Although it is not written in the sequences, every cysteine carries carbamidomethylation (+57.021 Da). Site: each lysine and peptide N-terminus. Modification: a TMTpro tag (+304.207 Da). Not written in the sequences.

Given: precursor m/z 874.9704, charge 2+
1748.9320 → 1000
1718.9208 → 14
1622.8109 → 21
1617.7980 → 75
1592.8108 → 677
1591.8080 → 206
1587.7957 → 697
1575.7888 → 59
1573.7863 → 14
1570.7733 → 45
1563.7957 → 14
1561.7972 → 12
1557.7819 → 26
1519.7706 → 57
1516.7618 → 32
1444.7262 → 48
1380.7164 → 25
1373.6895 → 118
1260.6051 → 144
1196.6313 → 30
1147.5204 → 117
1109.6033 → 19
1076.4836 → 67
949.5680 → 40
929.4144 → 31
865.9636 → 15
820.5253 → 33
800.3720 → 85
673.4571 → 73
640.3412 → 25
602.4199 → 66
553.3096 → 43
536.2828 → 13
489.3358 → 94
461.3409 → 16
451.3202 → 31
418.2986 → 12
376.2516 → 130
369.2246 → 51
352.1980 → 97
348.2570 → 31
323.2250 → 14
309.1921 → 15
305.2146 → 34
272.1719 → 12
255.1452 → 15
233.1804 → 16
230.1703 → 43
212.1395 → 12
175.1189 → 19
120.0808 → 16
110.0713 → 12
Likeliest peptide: AILAFECSPSPPR
ID confidence: 99%
Modifications: only the fixed ones
Formula: C72[13C]7H126N18[15N]2O22S
Theoretical neutral mass: 1747.9252 Da
Bond coverage: 11 of 12
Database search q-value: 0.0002
Measured neutral mass: 1747.926 Da
Residues whose order the peaks leave open: P9-S10
Peak identities: 120.08 F immonium; 175.12 y1; 255.15 y2-NH3; 272.17 y2; 305.21 tag ion; 348.26 a1; 352.20 y3-NH3; 369.22 y3; 376.25 b1; 461.34 a2; 489.34 b2; 536.28 y5-NH3; 553.31 y5; 602.42 b3; 640.34 y6; 673.46 b4; 800.37 y7; 820.53 b5; 865.96 prec-H2O^2; 929.41 y8; 949.57 b6; 1076.48 y9; 1109.60 b7; 1147.52 y10; 1196.63 b8; 1260.61 y11; 1373.69 y12; 1380.72 b10; 1748.93 prec

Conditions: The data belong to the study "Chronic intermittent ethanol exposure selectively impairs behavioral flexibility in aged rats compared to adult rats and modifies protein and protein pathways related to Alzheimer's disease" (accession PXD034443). The sample was obtained from Rattus norvegicus. Conditions of this sample: material: hippocampus; time: young adult (8 weeks old at start); tmt mix: ethanol gavage and water gavage rats; fraction: 9. The peptides come from proteins digested with trypsin. Analysis was carried out on Q Exactive HF.